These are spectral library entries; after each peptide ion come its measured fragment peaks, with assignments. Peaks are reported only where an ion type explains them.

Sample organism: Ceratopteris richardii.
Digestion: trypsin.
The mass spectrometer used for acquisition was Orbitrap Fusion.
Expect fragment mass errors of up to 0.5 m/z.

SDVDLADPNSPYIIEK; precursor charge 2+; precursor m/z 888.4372
- (502.1 96) y4 or a5
- (530.2 202) b5
- (531.4 81) b5 iso1
- (601.2 202) b6
- (688.3 73) a7
- (716.2 358) b7
- (717.3 142) b7 iso1
- (762.4 121) y6
- (1060.6 999) y9
- (1061.6 427) y9 iso1
- (1175.6 609) y10
- (1176.6 275) y10 iso1
- (1246.6 283) y11
- (1247.7 75) y11 iso1
- (1387.6 271) b13
- (1388.6 157) b13 iso1
- (1500.8 162) b14
- (1629.7 108) b15
Confidence: 99%